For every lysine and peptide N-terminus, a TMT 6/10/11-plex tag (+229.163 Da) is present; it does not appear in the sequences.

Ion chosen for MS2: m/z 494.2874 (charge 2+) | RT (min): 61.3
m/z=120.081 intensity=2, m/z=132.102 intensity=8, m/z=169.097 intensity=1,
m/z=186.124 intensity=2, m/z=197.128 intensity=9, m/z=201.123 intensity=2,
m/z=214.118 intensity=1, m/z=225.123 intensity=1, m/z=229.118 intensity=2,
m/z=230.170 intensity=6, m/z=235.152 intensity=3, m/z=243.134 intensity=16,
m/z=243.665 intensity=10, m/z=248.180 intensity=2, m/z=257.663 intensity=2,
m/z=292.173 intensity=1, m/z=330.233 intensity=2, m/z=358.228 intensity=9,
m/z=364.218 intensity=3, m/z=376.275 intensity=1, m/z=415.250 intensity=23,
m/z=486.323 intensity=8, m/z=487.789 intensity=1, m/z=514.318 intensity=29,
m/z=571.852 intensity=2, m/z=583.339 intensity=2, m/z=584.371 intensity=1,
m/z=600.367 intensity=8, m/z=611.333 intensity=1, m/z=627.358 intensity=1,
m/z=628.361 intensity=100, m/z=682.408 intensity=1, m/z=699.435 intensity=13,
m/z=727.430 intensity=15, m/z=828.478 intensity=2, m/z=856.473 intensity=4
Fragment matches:
132.102,y1
186.124,internal-VN-CO
201.123,internal-VE-CO
214.118,internal-VN
229.118,internal-VE
230.170,tag ion
243.134,y2-H2O
330.233,a1
358.228,b1
415.250,b2
486.323,a3
514.318,b3
600.367,a4
611.333,b4-NH3
628.361,b4
699.435,a5
727.430,b5
828.478,a6
856.473,b6
Top candidate: QGVNVEL (confident, 99%)
Elemental formula: C40[13C]4H75N10[15N]O14 | Mass error: +0.3 ppm | Intensity explained: 85% | Protein: Adipocyte plasma membrane-associated protein Hemomucin (Hmu, Q9VB46) | Residues: 573-579 | Organism: Drosophila melanogaster

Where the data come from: This one is from Drosophila melanogaster. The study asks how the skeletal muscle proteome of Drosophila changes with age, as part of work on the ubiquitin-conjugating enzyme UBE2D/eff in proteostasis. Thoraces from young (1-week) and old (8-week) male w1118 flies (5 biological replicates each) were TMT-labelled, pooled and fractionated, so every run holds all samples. Sample conditions: run type: fraction series; strain: w1118; material: thorax (skeletal muscle), male; mixed conditions: age 1 week and 8 weeks; fraction: 7. Protease: trypsin. The spectra come from Orbitrap Fusion, and fragmentation was by HCD.